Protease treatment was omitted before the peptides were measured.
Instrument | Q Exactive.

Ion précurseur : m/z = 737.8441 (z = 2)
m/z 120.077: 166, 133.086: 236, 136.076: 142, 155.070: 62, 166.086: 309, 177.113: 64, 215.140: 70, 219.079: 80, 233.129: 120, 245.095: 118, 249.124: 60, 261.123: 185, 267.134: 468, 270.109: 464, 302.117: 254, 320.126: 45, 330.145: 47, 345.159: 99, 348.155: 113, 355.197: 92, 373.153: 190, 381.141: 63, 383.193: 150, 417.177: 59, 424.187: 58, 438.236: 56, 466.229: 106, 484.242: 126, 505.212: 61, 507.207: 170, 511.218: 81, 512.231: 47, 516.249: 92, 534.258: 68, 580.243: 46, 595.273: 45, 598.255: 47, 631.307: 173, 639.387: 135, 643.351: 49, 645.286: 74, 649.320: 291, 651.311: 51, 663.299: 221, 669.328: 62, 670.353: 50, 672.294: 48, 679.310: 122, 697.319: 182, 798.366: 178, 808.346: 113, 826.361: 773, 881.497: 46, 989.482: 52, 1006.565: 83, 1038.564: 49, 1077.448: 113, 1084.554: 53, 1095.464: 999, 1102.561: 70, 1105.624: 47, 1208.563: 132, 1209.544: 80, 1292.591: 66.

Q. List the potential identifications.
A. YPYSSVEPGDLTF, 0.99

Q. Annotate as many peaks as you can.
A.
b10 1095.46
b7 826.36
y2 267.13
int(PGD) 270.11
y1 166.09
y6 649.32
int(PYSSVE) 663.30
b2 261.12
b6 697.32
a7 798.37
y6-H2O 631.31
int(VEPG) 383.19
imm(Y) 136.08
int(PGDLT) 484.24
b6-H2O 679.31
a2 233.13
int(PYS) 348.16
b7-H2O 808.35
b10-H2O 1077.45
b4 511.22
int(LT) 215.14
y5-H2O 534.26
a6 669.33
y2-H2O 249.12
b3 424.19
b5 598.26
int(PYS-H2O) 330.15
b5-H2O 580.24

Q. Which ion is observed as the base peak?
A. m/z 1095.464 is assigned as b10, that is, the first 10 residues (YPYSSVEPGD), charge 1+.